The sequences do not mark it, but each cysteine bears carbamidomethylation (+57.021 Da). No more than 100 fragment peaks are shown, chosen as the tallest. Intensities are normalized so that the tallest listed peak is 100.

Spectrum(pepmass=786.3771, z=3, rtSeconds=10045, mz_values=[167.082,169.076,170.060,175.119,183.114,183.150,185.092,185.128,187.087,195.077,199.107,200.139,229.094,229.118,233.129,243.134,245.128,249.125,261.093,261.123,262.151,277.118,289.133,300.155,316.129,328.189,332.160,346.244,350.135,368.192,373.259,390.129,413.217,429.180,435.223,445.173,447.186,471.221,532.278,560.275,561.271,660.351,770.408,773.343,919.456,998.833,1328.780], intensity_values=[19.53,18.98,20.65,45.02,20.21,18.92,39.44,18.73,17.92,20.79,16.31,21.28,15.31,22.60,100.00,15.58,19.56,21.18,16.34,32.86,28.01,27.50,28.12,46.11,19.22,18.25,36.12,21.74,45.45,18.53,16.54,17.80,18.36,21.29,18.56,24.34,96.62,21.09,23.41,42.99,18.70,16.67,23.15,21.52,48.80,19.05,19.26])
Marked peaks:
| m/z | ion |
|---|---|
| 346.244 | y3 |
| 368.192 | y6++ |
| 919.456 | y8 |
| 261.123 | b2 |
| 332.160 | b3 |
| 447.186 | b4 |
| 560.275 | b5 |
| 429.180 | b4-H2O |
| 233.129 | a2 |
| 532.278 | a5 |
| 300.155 | internal ADL |
| 328.189 | internal DLV |
| 350.135 | internal YAD |
| 445.173 | internal EPSM |
Rank 1: PYADLVWFETSEPSMEEAKK [probable]
Formula: C107H157N23O35S; Error: +6.8 ppm; Cleavages seen: 7 of 19; Peptide ends: one end was not made by the enzyme

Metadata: Organism of origin: Chlamydomonas reinhardtii. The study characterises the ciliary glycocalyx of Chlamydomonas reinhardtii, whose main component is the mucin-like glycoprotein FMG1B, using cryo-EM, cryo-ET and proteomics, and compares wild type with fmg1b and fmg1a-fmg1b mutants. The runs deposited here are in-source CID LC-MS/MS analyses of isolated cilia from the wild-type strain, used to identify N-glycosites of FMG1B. Recorded for this sample: strain: M32; genotype: wild type; material: isolated cilia. Peptides were generated by digestion with trypsin. Spectra from Q Exactive HF, fragmentation method HCD.